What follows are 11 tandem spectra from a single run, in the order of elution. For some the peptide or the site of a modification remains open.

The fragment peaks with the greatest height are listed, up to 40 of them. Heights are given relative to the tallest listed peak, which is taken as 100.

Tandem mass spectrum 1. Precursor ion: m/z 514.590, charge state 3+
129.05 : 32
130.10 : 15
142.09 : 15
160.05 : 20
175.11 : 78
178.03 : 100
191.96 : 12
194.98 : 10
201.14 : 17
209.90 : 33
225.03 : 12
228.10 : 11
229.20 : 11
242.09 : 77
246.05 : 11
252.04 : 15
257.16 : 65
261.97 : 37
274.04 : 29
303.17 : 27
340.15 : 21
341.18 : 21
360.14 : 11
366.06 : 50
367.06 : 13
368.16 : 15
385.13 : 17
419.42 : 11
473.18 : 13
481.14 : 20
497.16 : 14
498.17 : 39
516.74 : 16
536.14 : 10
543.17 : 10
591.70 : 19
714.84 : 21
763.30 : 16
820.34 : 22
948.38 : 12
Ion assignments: y(1) = 175.11; y(2) = 303.17; y(3)²⁺ = 209.90; y(6) = 820.34; y(7) = 948.38; y(8)²⁺ = 543.17; y(11)²⁺ = 714.84; b(8)²⁺ = 498.17; a(2) = 201.14; b(2) or b(4)²⁺ = 229.20
Suggested sequence: LDLDHKSE(cam)EDKR (prob. 30%) or LDLDHK(cam)SEEDKR (prob. 10%) or LDLDHKSEE(cam)DKR (prob. 10%) or LDLDHKSEED(cam)KR (prob. 5%)
Localization is not certain.

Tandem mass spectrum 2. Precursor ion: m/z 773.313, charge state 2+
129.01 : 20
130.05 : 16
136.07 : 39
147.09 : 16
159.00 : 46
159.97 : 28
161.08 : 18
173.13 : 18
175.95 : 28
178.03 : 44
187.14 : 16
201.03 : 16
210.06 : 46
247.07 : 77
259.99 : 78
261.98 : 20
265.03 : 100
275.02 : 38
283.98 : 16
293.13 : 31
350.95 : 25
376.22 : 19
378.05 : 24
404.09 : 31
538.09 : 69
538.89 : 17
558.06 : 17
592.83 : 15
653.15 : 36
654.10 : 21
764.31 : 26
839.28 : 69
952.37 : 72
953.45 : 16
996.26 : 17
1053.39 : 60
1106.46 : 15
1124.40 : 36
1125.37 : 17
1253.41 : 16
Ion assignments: y(1) = 147.09; y(3) = 378.05; y(4) = 538.09; y(5) = 653.15; y(6) = 839.28; y(7) = 952.37; y(8) = 1053.39; y(9) = 1124.40; y(10) = 1253.41; b(2) = 293.13; y(1)-H2O = 129.01; y(2)-NH3 = 201.03; y(9)-H2O = 1106.46; b(2)-H2O = 275.02; b(3)-H2O = 404.09; a(2) = 265.03; p-H2O²⁺ = 764.31; imm Y = 136.07; y(7) isotope = 953.45; y(9) isotope = 1125.37
Suggested sequence: EYEATLE(cam)DC(cam)C(cam)AK (prob. 70%)

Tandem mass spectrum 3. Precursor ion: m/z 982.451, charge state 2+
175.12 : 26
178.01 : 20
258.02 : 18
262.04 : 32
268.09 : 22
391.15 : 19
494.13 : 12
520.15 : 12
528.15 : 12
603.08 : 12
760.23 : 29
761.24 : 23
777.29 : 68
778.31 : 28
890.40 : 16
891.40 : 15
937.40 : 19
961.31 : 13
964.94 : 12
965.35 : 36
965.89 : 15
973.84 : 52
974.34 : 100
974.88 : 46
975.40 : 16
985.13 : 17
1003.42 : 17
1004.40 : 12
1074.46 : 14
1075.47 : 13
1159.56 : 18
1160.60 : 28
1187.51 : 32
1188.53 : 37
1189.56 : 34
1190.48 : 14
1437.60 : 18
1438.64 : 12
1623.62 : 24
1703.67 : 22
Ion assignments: y(1) = 175.12; y(2) = 262.04; y(3) = 391.15; y(4) = 520.15; y(6) = 777.29; y(7) = 890.40; y(8) = 1003.42; y(10) = 1189.56; b(4) = 528.15; b(8) = 961.31; b(9) = 1074.46; b(10) = 1187.51; y(6)-NH3 = 760.23; b(2)-NH3 = 268.09; a(10) = 1159.56; p-H2O²⁺ = 973.84; p-NH3²⁺ = 974.34; y(6) isotope = 778.31; y(8) isotope = 1004.40; y(10) isotope = 1190.48
Suggested sequence: QRGE(cam)SC(cam)SVLLPC(cam)EESR (prob. 35%) or (cam)-QRGESC(cam)SVLLPC(cam)EESR (prob. 25%)
Localization is not certain.

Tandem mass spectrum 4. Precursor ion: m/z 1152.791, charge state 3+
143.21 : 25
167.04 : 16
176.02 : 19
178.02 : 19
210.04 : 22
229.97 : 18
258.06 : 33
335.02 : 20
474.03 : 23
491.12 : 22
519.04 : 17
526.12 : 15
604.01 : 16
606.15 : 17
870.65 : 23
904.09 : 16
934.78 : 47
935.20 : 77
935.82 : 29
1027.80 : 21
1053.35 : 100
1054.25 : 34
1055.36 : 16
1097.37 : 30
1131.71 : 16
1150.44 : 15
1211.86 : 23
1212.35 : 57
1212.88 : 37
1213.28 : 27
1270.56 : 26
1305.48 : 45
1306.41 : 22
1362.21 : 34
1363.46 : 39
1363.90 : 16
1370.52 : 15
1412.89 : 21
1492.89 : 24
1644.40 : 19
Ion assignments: y(2) = 335.02; y(8) = 1053.35; y(15)²⁺ = 935.20; y(17)²⁺ = 1027.80; y(21)²⁺ = 1212.35; y(23)²⁺ = 1305.48; y(24)²⁺ = 1362.21; b(2) = 258.06; b(4) = 474.03; a(1) = 143.21; a(2) = 229.97; y(4)-H2O or a(5) = 606.15; y(23)³⁺ or y(13)²⁺ = 870.65; a(11) or y(9)-H2O = 1150.44; y(8) isotope = 1054.25
Suggested sequence: (cam)-LSTDC(cam)VDADGSSHADGAEWTRDPC(cam)TAC(cam)EC(cam)R (prob. 35%)

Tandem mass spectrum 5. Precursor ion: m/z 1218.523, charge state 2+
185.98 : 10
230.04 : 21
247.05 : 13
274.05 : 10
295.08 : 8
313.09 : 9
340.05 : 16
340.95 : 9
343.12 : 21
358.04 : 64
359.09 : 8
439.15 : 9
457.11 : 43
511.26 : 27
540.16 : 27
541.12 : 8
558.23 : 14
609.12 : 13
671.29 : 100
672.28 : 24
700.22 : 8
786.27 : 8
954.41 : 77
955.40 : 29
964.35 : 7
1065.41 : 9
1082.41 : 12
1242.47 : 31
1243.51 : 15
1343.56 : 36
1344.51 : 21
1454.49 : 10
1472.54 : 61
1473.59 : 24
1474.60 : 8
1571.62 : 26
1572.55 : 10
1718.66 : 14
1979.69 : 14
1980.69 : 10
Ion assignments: y(3) = 343.12; y(5) = 511.26; y(6) = 671.29; y(7) = 786.27; y(9) = 954.41; y(10) = 1082.41; y(11) = 1242.47; y(12) = 1343.56; y(13) = 1472.54; y(14) = 1571.62; y(15) = 1718.66; y(17) = 1979.69; b(2) = 230.04; b(3) = 358.04; b(4) = 457.11; b(5) = 558.23; b(8) = 964.35; b(3)-H2O = 340.05; b(4)-H2O = 439.15; b(5)-H2O = 540.16; b(6)-H2O = 700.22; a(9) or y(10)-NH3 = 1065.41; a(12) or y(13)-H2O = 1454.49; b(3) isotope = 359.09; y(6) isotope = 672.28; y(9) isotope = 955.40; y(11) isotope = 1243.51; y(12) isotope = 1344.51; y(13) isotope = 1473.59; y(14) isotope = 1572.55; y(17) isotope = 1980.69
Suggested sequence: (cam)-DGQVTC(cam)FVETC(cam)QPADC(cam)PAPAR (prob. 45%) or D(cam)GQVTC(cam)FVETC(cam)QPADC(cam)PAPAR (prob. 20%)
Localization is not certain.

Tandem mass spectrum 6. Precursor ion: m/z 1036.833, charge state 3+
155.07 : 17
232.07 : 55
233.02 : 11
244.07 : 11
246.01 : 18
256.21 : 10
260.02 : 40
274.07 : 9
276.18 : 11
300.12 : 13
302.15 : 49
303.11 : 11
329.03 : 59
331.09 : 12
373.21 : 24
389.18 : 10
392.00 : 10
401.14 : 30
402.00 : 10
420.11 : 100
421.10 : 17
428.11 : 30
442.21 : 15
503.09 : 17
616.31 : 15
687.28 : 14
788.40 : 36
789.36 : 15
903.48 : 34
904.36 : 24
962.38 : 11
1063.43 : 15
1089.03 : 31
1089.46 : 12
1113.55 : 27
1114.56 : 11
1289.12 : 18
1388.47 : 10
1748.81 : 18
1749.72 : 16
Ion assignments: y(2) = 276.18; y(3) = 389.18; y(4) = 503.09; y(5) = 616.31; y(7) = 788.40; y(8) = 903.48; y(10) = 1113.55; y(15) = 1748.81; y(19)²⁺ = 1089.03; y(23)²⁺ = 1289.12; b(2) = 260.02; b(3) = 420.11; a(2) = 232.07; a(3) = 392.00; a(10) = 1089.46; b(6) or y(6) = 687.28; b(3) isotope = 421.10; y(7) isotope = 789.36; y(8) isotope = 904.36; y(10) isotope = 1114.56; y(15) isotope = 1749.72
Suggested sequence: C(cam)VC(cam)LPGFVPSDKPNYC(cam)TPLN(deam)TALNLEK (prob. 95%)

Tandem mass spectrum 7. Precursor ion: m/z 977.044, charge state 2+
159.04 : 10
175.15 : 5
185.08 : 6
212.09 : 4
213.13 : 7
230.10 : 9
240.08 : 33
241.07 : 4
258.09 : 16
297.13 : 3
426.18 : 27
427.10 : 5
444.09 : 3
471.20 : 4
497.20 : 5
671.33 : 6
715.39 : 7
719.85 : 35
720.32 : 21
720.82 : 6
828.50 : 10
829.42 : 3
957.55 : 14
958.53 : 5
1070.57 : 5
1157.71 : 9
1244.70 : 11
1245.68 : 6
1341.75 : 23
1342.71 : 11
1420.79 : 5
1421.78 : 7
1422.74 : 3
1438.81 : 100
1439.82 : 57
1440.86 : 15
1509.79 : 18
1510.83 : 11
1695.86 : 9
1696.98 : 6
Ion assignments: y(1) = 175.15; y(6) = 715.39; y(7) = 828.50; y(8) = 957.55; y(9) = 1070.57; y(10) = 1157.71; y(11) = 1244.70; y(12) = 1341.75; y(12)²⁺ = 671.33; y(13) = 1438.81; y(13)²⁺ = 719.85; y(14) = 1509.79; y(15) = 1695.86; b(2) = 258.09; b(3) = 444.09; y(13)-H2O = 1420.79; y(13)-NH3 = 1421.78; b(2)-H2O = 240.08; b(3)-H2O = 426.18; b(4)-H2O = 497.20; a(2) = 230.10; imm W = 159.04; b(3)-H2O isotope = 427.10; y(7) isotope = 829.42; y(8) isotope = 958.53; y(11) isotope = 1245.68; y(12) isotope = 1342.71; y(13)-NH3 isotope = 1422.74; y(13) isotope = 1439.82; y(14) isotope = 1510.83; y(15) isotope = 1696.98
Suggested sequence: (cam)-VTWAPPSSIELTNLLVR (prob. 55%)

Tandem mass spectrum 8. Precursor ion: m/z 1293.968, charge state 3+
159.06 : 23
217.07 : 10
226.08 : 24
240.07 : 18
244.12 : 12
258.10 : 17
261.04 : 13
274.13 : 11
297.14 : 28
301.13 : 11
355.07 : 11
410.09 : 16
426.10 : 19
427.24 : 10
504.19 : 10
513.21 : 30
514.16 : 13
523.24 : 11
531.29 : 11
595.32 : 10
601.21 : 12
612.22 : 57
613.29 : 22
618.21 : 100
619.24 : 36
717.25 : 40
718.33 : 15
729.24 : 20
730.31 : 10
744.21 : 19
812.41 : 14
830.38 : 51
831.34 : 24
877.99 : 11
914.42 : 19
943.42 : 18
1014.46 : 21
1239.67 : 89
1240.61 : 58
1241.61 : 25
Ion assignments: y(2) = 261.04; y(4) = 504.19; y(6) = 618.21; y(7) = 717.25; y(8) = 830.38; y(9) = 943.42; y(10) = 1014.46; y(12) = 1239.67; b(2) = 258.10; b(4) = 531.29; b(6) = 729.24; b(8) = 914.42; y(6)-NH3 = 601.21; y(8)-H2O = 812.41; b(2)-H2O = 240.07; b(3)-H2O = 426.10; b(4)-H2O = 513.21; b(5)-H2O = 612.22; imm W = 159.06; b(4)-H2O isotope = 514.16; b(5)-H2O isotope = 613.29; y(6) isotope = 619.24; y(7) isotope = 718.33; b(6) isotope = 730.31; y(8) isotope = 831.34; y(12) isotope = 1240.61
Suggested sequence: (cam)-LSWSVVQGPFDSFVVQYQDTDGQPQALLVGGDQNK (prob. 35%)

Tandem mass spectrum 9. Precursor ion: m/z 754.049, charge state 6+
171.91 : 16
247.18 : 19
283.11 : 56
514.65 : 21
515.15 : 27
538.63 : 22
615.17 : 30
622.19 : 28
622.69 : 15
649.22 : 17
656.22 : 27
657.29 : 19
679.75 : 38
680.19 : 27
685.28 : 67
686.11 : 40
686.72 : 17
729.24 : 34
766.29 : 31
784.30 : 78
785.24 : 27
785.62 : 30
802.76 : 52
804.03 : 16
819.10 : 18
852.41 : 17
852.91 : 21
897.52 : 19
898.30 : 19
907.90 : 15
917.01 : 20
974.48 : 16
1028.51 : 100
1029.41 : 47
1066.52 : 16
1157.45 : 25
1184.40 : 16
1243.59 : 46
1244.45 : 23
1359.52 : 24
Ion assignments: y(8) = 1028.51; y(8)²⁺ = 514.65; y(10) = 1243.59; y(10)²⁺ = 622.19; y(11)²⁺ = 679.75; y(12)²⁺ = 729.24; y(13)²⁺ = 802.76; y(14)²⁺ = 852.91; y(19)²⁺ = 1184.40; b(6) = 685.28; b(7) = 784.30; b(10) = 1066.52; b(12)²⁺ = 656.22; b(7)-H2O = 766.29; b(7) isotope = 785.24; y(8) isotope = 1029.41; y(10) isotope = 1244.45
Suggested sequence: LHTDAFVPGQPFELQFLVLENEYQVFVN(deam)SKPIC(cam)QFAHR (prob. 45%) or LHTDAFVPGQPFELQFLVLENEYQVFVNSKPIC(cam)Q(deam)FAHR (prob. 35%)
Localization is not certain.

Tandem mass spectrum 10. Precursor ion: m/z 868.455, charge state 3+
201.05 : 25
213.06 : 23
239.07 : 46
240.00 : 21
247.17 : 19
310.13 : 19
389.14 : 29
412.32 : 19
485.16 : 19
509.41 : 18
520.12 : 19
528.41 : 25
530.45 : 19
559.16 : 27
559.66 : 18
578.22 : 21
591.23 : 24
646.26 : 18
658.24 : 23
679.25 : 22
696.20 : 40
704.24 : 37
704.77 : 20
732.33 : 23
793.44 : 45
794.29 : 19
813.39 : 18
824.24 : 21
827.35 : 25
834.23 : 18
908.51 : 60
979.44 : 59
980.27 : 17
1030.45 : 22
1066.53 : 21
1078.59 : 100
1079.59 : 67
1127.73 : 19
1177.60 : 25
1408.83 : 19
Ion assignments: y(3) = 389.14; y(5) = 559.16; y(6) = 646.26; y(7) = 793.44; y(8) = 908.51; y(9) = 979.44; y(10) = 1078.59; y(11) = 1177.60; y(13)²⁺ = 704.24; b(6) = 696.20; b(14)²⁺ = 813.39; y(4)-NH3 = 485.16; b(2)-H2O = 239.07; b(5)-NH3 = 578.22; b(6)-NH3 = 679.25; b(9)-NH3 = 1066.53; y(7) isotope = 794.29; y(9) isotope = 980.27; y(10) isotope = 1079.59
Suggested sequence: QKPQITEEQ(deam)LETVVADFSGLLEK (prob. 50%) or QKPQ(deam)ITEEQLETVVADFSGLLEK (prob. 25%) or Q(deam)KPQITEEQLETVVADFSGLLEK (prob. 5%)
Localization is not certain.

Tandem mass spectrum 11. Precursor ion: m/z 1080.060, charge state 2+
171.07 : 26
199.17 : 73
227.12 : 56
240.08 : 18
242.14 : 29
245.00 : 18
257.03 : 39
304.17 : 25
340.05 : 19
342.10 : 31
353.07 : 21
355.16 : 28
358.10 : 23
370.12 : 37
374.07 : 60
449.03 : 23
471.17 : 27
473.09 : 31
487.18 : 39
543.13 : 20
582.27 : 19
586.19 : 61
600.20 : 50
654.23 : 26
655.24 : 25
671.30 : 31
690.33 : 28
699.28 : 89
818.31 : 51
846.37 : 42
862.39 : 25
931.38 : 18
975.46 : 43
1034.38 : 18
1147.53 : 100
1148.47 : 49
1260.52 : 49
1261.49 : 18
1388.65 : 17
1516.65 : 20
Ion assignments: y(3) = 304.17; b(2) = 227.12; b(3) = 342.10; b(4) = 471.17; b(5) = 600.20; b(6) = 699.28; b(7) = 846.37; b(8) = 975.46; b(10) = 1147.53; b(11) = 1260.52; b(12) = 1388.65; b(13) = 1516.65; b(5)-H2O = 582.27; a(2) = 199.17; a(6) = 671.30; b(10) isotope = 1148.47; b(11) isotope = 1261.49
Suggested sequence: ILDEEVFEGDIQQLLIIGD (prob. 99%)

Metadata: The protease used was trypsin. Fragmentation mode: HCD. Expect fragment mass errors of up to 0.5 m/z.